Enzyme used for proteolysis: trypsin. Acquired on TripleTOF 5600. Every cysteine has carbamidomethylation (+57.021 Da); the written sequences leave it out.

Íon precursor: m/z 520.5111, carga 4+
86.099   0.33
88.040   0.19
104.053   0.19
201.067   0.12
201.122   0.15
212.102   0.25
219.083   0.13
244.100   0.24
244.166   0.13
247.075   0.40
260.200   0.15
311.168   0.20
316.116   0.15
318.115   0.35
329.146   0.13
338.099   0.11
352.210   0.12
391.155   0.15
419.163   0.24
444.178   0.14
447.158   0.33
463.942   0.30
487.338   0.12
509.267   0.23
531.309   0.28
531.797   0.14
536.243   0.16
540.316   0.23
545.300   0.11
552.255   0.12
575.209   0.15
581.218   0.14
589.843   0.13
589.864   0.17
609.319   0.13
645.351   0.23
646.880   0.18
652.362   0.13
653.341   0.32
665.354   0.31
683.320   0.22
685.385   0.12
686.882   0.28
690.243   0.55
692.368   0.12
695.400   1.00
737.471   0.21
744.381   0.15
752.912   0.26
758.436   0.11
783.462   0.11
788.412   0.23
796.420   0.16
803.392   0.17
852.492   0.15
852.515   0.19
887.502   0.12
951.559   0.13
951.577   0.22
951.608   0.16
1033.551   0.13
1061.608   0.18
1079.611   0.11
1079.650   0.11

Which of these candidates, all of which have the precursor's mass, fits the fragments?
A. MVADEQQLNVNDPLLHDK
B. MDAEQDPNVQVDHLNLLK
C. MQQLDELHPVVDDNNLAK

Answer: B, MDAEQDPNVQVDHLNLLK. Count of matched b and y ions: 0 for A, 17 for B and 0 for C.

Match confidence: secure
Explained peaks:
  86.099 imm. L/I
  88.040 imm. D
  104.053 imm. M
  212.102 internal PN
  219.083 a2+
  244.166 y4++
  247.075 b2+
  260.200 y2+
  316.116 internal DAE
  318.115 b3+
  329.146 internal AEQ
  419.163 a4+
  447.158 b4+
  463.942 y12+++
  531.309 y9-H2O++
  531.797 y9-NH3++
  540.316 y9++
  575.209 b5+
  589.843 y10++
  646.880 y11++
  686.882 y12-NH3++
  690.243 b6+
  695.400 y12++
  737.471 y6+
  752.912 y13++
  852.492 y7+
  951.559 y8+
  1061.608 y9-H2O+
  1079.611 y9+